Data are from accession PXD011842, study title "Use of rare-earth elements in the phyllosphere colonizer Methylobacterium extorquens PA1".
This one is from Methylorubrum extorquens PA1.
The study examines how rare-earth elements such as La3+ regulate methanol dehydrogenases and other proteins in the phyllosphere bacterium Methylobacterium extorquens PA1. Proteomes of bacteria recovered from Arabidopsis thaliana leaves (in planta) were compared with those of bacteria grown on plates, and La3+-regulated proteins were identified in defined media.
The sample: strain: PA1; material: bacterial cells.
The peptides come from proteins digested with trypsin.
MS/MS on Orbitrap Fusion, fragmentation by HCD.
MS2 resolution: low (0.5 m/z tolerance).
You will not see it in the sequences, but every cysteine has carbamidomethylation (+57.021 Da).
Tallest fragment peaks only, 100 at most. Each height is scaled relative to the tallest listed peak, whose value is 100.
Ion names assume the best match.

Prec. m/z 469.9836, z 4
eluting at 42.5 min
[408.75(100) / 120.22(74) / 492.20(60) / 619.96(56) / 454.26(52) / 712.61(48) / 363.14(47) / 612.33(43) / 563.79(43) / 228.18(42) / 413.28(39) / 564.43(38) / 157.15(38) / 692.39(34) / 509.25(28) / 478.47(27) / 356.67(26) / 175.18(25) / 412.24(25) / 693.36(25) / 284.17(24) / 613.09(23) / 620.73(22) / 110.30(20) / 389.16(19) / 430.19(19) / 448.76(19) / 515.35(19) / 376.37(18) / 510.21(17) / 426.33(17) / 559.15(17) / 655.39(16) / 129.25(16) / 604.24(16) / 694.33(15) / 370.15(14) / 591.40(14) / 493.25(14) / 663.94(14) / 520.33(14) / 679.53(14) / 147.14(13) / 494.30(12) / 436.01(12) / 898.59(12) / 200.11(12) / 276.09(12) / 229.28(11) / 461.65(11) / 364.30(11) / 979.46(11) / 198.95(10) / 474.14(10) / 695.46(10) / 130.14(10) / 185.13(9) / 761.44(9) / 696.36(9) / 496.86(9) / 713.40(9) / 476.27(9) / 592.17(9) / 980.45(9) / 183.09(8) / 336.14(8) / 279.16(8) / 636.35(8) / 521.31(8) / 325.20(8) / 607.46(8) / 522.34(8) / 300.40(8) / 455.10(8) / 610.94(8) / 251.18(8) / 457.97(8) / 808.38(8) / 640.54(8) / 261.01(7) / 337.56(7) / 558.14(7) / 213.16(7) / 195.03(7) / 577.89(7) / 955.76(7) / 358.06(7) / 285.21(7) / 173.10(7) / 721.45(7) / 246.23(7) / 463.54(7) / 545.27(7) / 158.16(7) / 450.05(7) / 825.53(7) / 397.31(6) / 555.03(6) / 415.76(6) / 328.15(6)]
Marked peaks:
ion	m/z
y1	175.18
y3	363.14
y4	492.20
y6	696.36
y7++	413.28
y8++	461.65
y9	979.46
y12++	663.94
y13++	712.61
b2	228.18
b3	325.20
b4	454.26
b7	761.44
b8	898.59
b9++	478.47
b11++	591.40
b12++	619.96
y1-H2O	157.15
y7-NH3	808.38
b12-H2O++	610.94
a2	200.11
immonium F	120.22
y3 M+1	364.30
b4 M+1	455.10
y4 M+1	493.25
Assignment: RAPEPPIHGPEGFEGMR (near certain)
Formula: C82H125N25O24S | Calculated mass: 1875.9050 Da | Precursor mass error: +0.2 ppm | Share of listed intensity explained: 38% | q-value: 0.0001